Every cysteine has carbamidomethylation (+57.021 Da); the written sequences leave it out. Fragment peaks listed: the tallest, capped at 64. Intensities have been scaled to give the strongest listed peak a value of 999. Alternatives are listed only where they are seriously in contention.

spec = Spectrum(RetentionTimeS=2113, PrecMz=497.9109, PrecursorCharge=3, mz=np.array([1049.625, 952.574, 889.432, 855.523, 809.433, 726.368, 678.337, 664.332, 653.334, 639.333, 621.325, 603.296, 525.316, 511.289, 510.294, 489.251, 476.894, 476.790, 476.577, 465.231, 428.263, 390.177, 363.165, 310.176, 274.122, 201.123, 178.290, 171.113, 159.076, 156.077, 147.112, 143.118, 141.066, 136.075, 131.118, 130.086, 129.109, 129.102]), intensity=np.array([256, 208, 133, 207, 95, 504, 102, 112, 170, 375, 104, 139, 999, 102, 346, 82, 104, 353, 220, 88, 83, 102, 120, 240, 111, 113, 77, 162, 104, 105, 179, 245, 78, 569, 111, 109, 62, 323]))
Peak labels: 147.11 = y(1)+ | 310.18 = y(2)+ | 510.29 = y(4)+ | 639.33 = y(5)+ | 726.37 = y(6)+ | 889.43 = y(7)+ | 390.18 = b(3)+ | 489.25 = b(4)+ | 603.30 = b(5)+ | 129.10 = y(1)-H2O+ | 130.09 = y(1)-NH3+ | 621.33 = y(5)-H2O+ | 664.33 = y(11)-NH3++ | 476.58 = prec-CH4SO+++ | 136.08 = immonium Y
Interpretation: M[Oxidation]NKVNYSESLYK (0.99)
PTMs: oxidation on M1
Chemical formula: C65H102N16O22S
Calculated monoisotopic mass: 1490.7075 Da
Bond coverage: 8 of 11
Observed mass: 1490.711 Da

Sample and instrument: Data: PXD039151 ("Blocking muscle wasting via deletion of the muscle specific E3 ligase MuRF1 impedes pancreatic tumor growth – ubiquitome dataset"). Taxonomy: Mus musculus. Sample details: material: tibialis anterior muscle (pooled); extract: diGly (K-ε-GG) ubiquitin remnant peptide enrichment. The peptides result from digestion with trypsin. Fragmentation was carried out by HCD, with Orbitrap Fusion Lumos as the instrument.